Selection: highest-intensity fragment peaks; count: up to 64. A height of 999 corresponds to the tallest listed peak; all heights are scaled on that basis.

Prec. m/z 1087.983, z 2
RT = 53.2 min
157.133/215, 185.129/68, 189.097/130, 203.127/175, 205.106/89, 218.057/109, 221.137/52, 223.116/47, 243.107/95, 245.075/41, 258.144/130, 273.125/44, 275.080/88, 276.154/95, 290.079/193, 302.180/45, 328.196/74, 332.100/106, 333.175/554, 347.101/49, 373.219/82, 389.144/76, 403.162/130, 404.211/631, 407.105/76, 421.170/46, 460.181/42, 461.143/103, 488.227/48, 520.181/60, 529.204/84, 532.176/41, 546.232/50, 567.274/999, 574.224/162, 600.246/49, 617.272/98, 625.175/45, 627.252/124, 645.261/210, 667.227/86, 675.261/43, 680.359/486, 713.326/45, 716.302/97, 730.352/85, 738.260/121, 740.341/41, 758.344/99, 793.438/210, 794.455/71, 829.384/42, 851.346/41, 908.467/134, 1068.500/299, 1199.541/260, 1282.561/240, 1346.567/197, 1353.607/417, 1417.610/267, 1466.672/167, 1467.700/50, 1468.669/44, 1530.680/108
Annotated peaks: 276.154 y2, 333.175 y3, 404.211 y4, 567.274 y5, 680.359 y6, 793.438 y7, 908.467 y8, 1068.500 y9, 1199.541 y10, 1346.567 y11, 1417.610 y12, 1530.680 y13, 185.129 b2, 645.261 b7, 758.344 b8, 829.384 b9, 258.144 y2-H2O, 1353.607 y12-CH4SO, 627.252 b7-H2O, 740.341 b8-H2O, 157.133 a2, 730.352 a8, 218.057 int GC[Carbamidomethyl], 275.080 int GGC[Carbamidomethyl], 290.079 int C[Carbamidomethyl]E, 332.100 int GGGC[Carbamidomethyl], 347.101 int GC[Carbamidomethyl]E, 389.144 int C[Carbamidomethyl]DI, 403.162 int C[Carbamidomethyl]EL, 407.105 int MC[Carbamidomethyl]D, 421.170 int YAGE, 460.181 int GC[Carbamidomethyl]EL
Candidate: ALGGGC[Carbamidomethyl]ELAM[Oxidation]MC[Carbamidomethyl]DIIYAGEK
Reliability: very likely, 95%
Modified residues: carbamidomethylation on C6, oxidation on M10 and carbamidomethylation on C12
Explained intensity: 72%
Precursor neutral mass: 2173.951 Da
Peptide ends: one end was not made by the enzyme

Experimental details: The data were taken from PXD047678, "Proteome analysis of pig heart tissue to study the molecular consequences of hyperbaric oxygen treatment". Biological source: Sus scrofa domesticus. The sample: material: heart tissue (left ventricle); treatment: control (normobaric ventilation); extract: Triton X-100 insoluble pellet (myofilaments). The enzyme used for digestion was trypsin. Acquired on Q Exactive with HCD.